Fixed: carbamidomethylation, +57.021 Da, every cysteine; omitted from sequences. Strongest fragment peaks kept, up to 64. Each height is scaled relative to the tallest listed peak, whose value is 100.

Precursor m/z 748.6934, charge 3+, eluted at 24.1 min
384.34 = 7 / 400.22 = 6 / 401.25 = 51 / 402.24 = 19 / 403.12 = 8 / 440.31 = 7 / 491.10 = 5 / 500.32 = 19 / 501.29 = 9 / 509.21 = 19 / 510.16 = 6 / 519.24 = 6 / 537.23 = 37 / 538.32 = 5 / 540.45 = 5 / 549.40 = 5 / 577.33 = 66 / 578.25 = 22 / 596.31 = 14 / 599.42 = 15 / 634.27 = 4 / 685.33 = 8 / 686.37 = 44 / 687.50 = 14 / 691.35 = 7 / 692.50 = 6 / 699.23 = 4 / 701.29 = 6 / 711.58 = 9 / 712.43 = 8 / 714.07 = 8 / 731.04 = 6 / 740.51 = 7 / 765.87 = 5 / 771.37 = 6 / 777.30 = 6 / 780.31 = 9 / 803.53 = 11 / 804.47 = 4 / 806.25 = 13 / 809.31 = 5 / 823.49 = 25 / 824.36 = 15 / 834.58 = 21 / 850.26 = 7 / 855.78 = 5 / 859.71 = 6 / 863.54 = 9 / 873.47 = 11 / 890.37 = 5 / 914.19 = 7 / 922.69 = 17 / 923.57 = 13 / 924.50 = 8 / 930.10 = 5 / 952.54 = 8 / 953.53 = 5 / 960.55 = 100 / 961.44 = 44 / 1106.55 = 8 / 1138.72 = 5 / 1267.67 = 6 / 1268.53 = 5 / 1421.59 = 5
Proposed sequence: RSPVHPESSEGEEHSVVPER (prob. 0.99)
Calculated monoisotopic mass: 2243.0567 Da
Intensity explained: 62%
Bond coverage: 11 of 19
Residues whose order the peaks leave open: R1-V4, P6-E7, G11-E13, P18-R20
Ions assigned: y3 401.25, b4 440.31, y4 500.32, b5 577.33, b5+i 578.25, y5 599.42, y11²⁺ 634.27, y6 686.37, y6+i 687.50, b13²⁺ 711.58, b14²⁺ 780.31, b7 803.53, b7+i 804.47, y7 823.49, y7+i 824.36, y15²⁺ 834.58, b8 890.37, b17²⁺ 922.69, b9-NH3 960.55, b9-NH3+i 961.44, b10 1106.55, y10 1138.72, y11 1267.67, y11+i 1268.53, b13 1421.59

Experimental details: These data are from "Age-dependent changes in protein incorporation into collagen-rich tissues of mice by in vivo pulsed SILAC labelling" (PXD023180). Species of origin: Mus musculus. Conditions of this sample: treatment: pulsed SILAC heavy lysine diet. The proteins had been digested by trypsin. Acquired with CID fragmentation. Low-resolution MS/MS; allow 0.5 m/z on fragment masses.